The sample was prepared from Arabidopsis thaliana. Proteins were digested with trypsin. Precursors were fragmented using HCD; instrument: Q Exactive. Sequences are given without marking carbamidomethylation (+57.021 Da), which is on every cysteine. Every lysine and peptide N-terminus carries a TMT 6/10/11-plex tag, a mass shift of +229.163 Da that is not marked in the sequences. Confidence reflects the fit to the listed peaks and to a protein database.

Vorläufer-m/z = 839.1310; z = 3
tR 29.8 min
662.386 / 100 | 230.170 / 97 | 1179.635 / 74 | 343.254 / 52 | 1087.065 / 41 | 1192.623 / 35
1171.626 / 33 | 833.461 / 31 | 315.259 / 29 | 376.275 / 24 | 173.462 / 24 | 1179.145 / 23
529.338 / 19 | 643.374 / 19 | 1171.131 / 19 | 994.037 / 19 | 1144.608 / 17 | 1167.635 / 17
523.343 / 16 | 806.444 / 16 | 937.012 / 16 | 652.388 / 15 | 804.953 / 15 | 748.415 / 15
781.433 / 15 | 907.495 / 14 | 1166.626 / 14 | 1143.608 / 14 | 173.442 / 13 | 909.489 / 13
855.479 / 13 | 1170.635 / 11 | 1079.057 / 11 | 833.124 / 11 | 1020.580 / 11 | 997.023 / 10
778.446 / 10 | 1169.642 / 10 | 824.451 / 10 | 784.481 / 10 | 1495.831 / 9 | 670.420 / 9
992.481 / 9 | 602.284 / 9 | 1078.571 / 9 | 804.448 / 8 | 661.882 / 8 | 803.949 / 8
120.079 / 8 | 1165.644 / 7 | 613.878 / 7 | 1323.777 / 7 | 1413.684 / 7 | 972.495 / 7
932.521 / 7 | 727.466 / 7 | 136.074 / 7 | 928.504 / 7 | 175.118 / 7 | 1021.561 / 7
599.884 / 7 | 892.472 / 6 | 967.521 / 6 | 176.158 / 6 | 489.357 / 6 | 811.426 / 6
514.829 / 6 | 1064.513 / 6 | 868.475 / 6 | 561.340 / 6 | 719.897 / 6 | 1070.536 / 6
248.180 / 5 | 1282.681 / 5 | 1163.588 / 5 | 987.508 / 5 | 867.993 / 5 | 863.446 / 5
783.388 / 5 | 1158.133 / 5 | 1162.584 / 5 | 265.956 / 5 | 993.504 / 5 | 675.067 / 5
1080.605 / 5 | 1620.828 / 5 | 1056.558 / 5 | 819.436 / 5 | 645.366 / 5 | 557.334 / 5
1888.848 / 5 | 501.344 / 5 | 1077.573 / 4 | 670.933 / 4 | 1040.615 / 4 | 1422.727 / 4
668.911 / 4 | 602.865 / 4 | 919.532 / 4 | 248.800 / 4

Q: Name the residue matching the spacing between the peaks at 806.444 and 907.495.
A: The spacing of 101.051 matches threonine (T), whose residue mass is 101.048.

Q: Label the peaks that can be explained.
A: y1 +K at 376.275, y2 +F at 523.343, y3 +E at 652.388, y4 +E at 781.433, y5 +Q at 909.489, y7 +GK at 1323.777, y7²⁺ at 662.386, y8²⁺ +D at 719.897, y9 +G at 1495.831, y9²⁺ at 748.415, y10²⁺ +L at 804.953, y11²⁺ +T at 855.479, y12²⁺ +Y at 937.012, y13²⁺ +N at 994.037, y14²⁺ +W at 1087.065, b1 +I at 343.254, b2 +W at 529.338, b3 +N at 643.374, b4 +Y at 806.444, b5 +T at 907.495, b6 +L at 1020.580, b7 +G at 1077.573, b8 +D at 1192.623, b10²⁺ +GK at 803.949, b11²⁺ +Q at 867.993, b12²⁺ +E at 932.521, b13²⁺ +E at 997.023, y5-NH3 at 892.472, y12-NH3²⁺ at 928.504, y14-NH3²⁺ at 1078.571, a1 at 315.259, a2 at 501.344, a4 at 778.446, precursor-H2O³⁺ at 833.124, precursor-NH3³⁺ at 833.461, imm F at 120.079, imm Y at 136.074, cleaved tag at 230.170, b10²⁺ M+1 at 804.448

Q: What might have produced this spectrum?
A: IWNYTLGDGKQEEFK 0.99